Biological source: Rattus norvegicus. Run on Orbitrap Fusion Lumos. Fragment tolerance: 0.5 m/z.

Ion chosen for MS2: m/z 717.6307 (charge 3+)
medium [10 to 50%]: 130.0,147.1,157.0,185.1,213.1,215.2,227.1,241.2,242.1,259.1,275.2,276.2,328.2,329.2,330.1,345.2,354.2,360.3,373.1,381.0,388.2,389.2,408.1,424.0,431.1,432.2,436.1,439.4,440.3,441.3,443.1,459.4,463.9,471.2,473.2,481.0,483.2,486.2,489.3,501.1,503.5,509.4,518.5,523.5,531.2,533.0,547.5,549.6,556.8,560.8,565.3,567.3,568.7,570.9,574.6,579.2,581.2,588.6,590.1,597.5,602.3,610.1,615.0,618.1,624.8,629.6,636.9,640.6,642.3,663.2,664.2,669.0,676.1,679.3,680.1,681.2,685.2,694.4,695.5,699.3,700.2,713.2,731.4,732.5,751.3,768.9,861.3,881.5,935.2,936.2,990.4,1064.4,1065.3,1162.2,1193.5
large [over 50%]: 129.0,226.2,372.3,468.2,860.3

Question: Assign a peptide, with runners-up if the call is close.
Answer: LANHEEGS(ph)DEEEEETPKK
Confidence in the match: 0.99
Next best: none in contention

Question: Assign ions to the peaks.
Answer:
m/z 147.1: y1
m/z 275.2: y2
m/z 372.3: y3
m/z 473.2: y4
m/z 602.3: y5
m/z 731.4: y6
m/z 860.3: y7
m/z 185.1: b2
m/z 436.1: b4
m/z 565.3: b5
m/z 694.4: b6
m/z 751.3: b7
m/z 129.0: y1-H2O
m/z 354.2: y3-H2O
m/z 468.2: b9-H3PO4^2+
m/z 1064.4: b10-H3PO4
m/z 533.0: b10-H3PO4^2+
m/z 1193.5: b11-H3PO4
m/z 685.2: parent-H3PO4^3+
m/z 373.1: y3 iso1
m/z 732.5: y6 iso1
m/z 861.3: y7 iso1
m/z 1065.3: b10-H3PO4 iso1

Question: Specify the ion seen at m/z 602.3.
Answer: The identity of the m/z 602.3 peak is y5: the last 5 residues (ETPKK), charge 1+.

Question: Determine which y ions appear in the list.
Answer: y1, y2, y3, y4, y5, y6 and y7.

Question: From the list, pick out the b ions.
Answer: b2, b4, b5, b6 and b7.